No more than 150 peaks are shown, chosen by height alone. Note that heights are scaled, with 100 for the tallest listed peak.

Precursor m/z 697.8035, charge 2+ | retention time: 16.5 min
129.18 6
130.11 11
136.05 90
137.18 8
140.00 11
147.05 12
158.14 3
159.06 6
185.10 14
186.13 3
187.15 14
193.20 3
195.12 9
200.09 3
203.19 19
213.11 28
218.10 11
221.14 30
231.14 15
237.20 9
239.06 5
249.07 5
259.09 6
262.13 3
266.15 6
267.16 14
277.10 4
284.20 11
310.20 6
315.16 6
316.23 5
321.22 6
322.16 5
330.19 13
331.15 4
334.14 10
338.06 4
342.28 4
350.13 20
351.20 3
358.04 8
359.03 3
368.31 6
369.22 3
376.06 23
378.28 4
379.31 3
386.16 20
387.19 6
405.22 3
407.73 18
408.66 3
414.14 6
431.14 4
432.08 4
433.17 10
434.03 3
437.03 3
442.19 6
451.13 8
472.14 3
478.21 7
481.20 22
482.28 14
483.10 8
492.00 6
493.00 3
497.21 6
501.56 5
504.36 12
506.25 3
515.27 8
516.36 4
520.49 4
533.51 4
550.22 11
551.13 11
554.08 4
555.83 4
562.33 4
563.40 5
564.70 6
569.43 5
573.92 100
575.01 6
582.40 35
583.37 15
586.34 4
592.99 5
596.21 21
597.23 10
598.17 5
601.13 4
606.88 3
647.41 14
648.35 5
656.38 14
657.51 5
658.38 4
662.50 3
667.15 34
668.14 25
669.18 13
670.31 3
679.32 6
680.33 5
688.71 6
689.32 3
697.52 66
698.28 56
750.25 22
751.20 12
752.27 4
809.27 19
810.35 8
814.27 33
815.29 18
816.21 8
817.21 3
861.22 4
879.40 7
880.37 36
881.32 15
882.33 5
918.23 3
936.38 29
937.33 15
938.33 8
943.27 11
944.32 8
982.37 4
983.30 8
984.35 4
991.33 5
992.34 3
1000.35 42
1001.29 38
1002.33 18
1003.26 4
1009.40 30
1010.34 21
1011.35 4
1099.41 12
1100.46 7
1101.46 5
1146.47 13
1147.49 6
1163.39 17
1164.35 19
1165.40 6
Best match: TFHEASEDCISR
Estimated probability: 99%
Precursor error: -0.6 ppm; Intensity explained: 21%; Bond coverage: 7 of 11; Taxon: Homo sapiens; Precursor neutral mass: 1393.592 Da; Order not shown by the fragments: S6-D8, C9-I10, S11-R12
Peak assignments: 573.92 is y10(2+), 880.37 is y8, 1009.40 is y9, 221.14 is a2, 1010.34 is y9 13C, 386.16 is b3, 809.27 is y7, 231.14 is b2-H2O, 881.32 is y8 13C, 647.41 is y11(2+), 1146.47 is y10, 810.35 is y7 13C, 515.27 is b4, 478.21 is y4, 497.21 is b4-H2O, 387.19 is b3 13C, 1147.49 is y10 13C, 249.07 is b2, 586.34 is b5, 262.13 is y2

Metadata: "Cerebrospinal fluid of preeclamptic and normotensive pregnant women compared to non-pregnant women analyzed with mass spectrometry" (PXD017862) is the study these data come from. The sample derives from Homo sapiens. Conditions of this sample: material: cerebrospinal fluid; clinical group: non-pregnant. Proteolysis: trypsin. These are HCD spectra acquired on Orbitrap Fusion Lumos. Fragment tolerance: 0.5 m/z.